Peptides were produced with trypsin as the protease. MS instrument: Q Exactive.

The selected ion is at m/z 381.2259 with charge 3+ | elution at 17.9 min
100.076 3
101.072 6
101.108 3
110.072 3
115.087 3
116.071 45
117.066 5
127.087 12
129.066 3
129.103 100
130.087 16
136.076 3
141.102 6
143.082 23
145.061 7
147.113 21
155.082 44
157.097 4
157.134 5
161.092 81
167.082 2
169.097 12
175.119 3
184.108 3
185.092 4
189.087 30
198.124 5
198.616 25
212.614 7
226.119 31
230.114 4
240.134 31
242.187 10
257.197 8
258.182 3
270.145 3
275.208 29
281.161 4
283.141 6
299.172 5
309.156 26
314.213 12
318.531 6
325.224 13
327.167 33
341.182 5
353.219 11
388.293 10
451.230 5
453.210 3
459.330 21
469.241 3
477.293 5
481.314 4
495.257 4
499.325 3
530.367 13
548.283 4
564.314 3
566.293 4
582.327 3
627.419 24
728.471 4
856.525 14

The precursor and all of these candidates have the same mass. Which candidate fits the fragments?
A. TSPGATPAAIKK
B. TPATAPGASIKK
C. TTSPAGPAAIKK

Select A (TSPGATPAAIKK). The counts of b and y ions that match are 11 for A, 4 for B and 7 for C.

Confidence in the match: confident, 99%
Marked peaks:
mz,ion
101.108,immonium K
129.103,y1-H2O
130.087,y1-NH3
147.113,y1
161.092,a2
189.087,b2
226.119,internal PGA
230.114,internal GAT
240.134,internal PAA
257.197,y2-H2O
258.182,y2-NH3
270.145,internal ATP
275.208,y2
314.213,y6++
318.531,y10+++
327.167,internal PGAT
341.182,internal ATPA
353.219,internal PAAI
388.293,y3
459.330,y4
477.293,y10++
481.314,internal PAAIK
495.257,internal PGATPA
530.367,y5
627.419,y6
728.471,y7
856.525,y9